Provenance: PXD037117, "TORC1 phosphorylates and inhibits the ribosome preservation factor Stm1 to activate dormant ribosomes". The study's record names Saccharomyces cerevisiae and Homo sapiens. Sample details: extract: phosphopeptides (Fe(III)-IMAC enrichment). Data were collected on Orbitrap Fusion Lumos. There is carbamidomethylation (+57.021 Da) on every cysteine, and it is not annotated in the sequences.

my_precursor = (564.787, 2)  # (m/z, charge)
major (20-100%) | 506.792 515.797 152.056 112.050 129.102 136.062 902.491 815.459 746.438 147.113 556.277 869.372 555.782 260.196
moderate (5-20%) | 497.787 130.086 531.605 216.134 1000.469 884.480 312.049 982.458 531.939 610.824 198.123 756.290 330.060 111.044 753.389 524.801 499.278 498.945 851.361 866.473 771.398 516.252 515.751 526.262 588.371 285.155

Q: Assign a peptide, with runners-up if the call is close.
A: KSS(ph)GTTGGLLK
P(correct): 0.85
Could also be: KSSGT(ph)TGGLLK - 0.10

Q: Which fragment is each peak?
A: y1 +K at 147.113, y2 +L at 260.196, y6 at 588.371, y8 +GT at 746.438, y10 +SS(ph) at 1000.469, b2 +KS at 216.134, b8 at 756.290, b9 +L at 869.372, b10 +L at 982.458, y1-18 at 129.102, y1-17 at 130.086, y9-98 at 815.459, y10-98 at 902.491, b2-18 at 198.123, b3-98 at 285.155, b9-98 at 771.398, b9-18 at 851.361, b10-98 at 884.480, prec-98(2+) at 515.797, prec-18(2+) at 555.782, prec-17(2+) at 556.277